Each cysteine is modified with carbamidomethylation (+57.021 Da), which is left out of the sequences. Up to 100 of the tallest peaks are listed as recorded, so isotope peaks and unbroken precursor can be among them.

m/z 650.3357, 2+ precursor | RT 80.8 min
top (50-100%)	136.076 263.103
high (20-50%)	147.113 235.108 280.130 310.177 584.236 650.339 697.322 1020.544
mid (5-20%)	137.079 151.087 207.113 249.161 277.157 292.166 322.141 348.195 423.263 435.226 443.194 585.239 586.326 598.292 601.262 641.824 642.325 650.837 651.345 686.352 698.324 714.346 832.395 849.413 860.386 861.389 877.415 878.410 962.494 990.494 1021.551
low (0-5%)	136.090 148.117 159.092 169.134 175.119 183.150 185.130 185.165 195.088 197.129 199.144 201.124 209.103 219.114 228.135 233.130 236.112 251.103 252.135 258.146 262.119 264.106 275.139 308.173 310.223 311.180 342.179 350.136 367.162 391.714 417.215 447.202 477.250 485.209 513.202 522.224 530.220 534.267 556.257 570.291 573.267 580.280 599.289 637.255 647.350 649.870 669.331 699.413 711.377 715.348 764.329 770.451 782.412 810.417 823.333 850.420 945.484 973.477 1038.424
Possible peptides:
1) KESYAIYIYK, carrying a sodium ion in place of a proton (+21.982 Da) at an undetermined site, 90%
Protein's organism: Bombyx mori
Annotation:
imm. Y	136.08
b2-17	263.10
y2	310.18
y1	147.11
b6-17	697.32
b2	280.13
precursor(2+)	650.34
YA internal	235.11
b5-17	584.24
y8	1020.54
b7-17	860.39
precursor-17(2+)	641.82
YA-28 internal	207.11
b7	877.42
b6	714.35
SYA internal	322.14
y8 iso1	1021.55
precursor-17(2+) iso1	642.33
y4	586.33
b6-17 iso1	698.32
SYAI internal	435.23
a7	849.41
y3	423.26
b7-17 iso1	861.39
y2-18	292.17
b8	990.49
imm. Y iso1	137.08
b5-17 iso1	585.24
IY-28 internal	249.16
a6	686.35
IY internal	277.16
YAI internal	348.20
a8	962.49
b5	601.26
precursor(2+) iso1	650.84
b2-17 iso1	264.11
y2 iso1	311.18
b2-18	262.12
b3-17	350.14
y6	770.45
b4-17	513.20
SY internal	251.10
b6 iso1	715.35
a7 iso1	850.42
b8-17	973.48
b4	530.22
a2	252.14
YA internal iso1	236.11
b3	367.16
a5	573.27
y1 iso1	148.12
AI internal	185.13
y5	699.41

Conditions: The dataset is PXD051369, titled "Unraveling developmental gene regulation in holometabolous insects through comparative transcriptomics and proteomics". Species sampled: Bombyx mori. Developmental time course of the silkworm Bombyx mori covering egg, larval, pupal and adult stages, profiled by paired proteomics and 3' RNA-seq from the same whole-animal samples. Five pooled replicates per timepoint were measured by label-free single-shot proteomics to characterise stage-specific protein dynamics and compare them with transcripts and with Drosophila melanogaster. Recorded for this sample: material: whole animal; time: pupa, day 3 post-pupation; stage: pupa. Proteolysis: trypsin. Setup: Orbitrap Exploris 480, HCD.